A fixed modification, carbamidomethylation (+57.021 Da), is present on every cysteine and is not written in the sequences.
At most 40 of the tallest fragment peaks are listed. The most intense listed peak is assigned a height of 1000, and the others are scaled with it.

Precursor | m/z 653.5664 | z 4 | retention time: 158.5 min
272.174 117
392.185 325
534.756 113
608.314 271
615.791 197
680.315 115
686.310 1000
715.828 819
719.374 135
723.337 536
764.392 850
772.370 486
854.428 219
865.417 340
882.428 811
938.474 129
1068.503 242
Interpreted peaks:
ion	m/z
b6	686.310
y13(2+)	715.828
b8	882.428
y7	723.337
y14(2+)	772.370
y15(2+)	865.417
b7(2+)	392.185
y6	608.314
b9	1068.503
y11(2+)	615.791
y9	938.474
y12(2+)	680.315
b9(2+)	534.756
Best hit: LRDDGEPVWLAEYESKN[Deamidated]GYAAAR
Match confidence: 0.90
Modified residues: deamidation on N17; Calculated monoisotopic mass: 2610.2350 Da; Precursor mass error: +0.6 ppm; Intensity explained: 80%; Cleavages seen: 10 of 22; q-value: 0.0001; Source protein: NADH-quinone oxidoreductase subunit F (nuoF, Q88FH3); Order taken from the database: L1-E6, Y13-E14, S15-K16, G18-R23

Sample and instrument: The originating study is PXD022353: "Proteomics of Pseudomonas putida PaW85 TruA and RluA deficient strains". The material is from Pseudomonas putida KT2440. The sample: strain: PaW85 (KT2440 isogenic); material: whole cells; genotype: rluA deletion; medium: M9 glucose + casamino acids; time: mid-log phase. Digestion enzyme: trypsin. Spectra from LTQ Orbitrap XL.